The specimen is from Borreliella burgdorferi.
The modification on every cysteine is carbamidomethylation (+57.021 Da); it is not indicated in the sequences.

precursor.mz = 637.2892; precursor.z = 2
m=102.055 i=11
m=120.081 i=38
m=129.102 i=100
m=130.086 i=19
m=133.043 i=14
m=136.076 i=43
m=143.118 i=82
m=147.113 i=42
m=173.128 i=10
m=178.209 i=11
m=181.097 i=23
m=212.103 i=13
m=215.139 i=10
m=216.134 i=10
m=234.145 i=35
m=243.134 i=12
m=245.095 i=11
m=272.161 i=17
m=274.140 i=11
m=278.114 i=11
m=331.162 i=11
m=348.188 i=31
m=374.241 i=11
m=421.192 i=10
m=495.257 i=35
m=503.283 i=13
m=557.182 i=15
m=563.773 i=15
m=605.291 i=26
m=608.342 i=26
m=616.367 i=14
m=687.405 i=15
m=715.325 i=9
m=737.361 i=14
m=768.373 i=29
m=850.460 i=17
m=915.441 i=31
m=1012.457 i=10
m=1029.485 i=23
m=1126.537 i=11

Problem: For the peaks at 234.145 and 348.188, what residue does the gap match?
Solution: With a residue mass of 114.043, asparagine (N) matches the gap of 114.043.

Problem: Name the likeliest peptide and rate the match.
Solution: M(+15.99)PNFCLFNSK
P(correct): 99%
Other contenders: nothing close

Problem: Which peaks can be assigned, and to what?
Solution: 147.113: y1 +K, 234.145: y2 +S, 348.188: y3 +N, 495.257: y4 +F, 608.342: y5 +L, 768.373: y6 +C, 915.441: y7 +F, 1029.485: y8 +N, 1126.537: y9 +P, 563.773: y9++, 245.095: b2 +M(+15.99)P, 129.102: y1-H2O, 130.086: y1-NH3, 216.134: y2-H2O, 331.162: y3-NH3, 1012.457: y8-NH3, 181.097: b2-CH4SO, 715.325: b6-CH4SO, 605.291: precursor-CH4SO++, 212.103: int(PN), 421.192: int(FCL), 120.081: imm(F), 133.043: imm(C(cam))

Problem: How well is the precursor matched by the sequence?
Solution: The theoretical value, m/z 637.2888, yields a relative error of +0.6 ppm.

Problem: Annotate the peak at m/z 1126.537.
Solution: It is y9 at m/z 1126.537: the last 9 residues (PNFCLFNSK), charge 1+.

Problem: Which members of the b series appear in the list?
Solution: b2.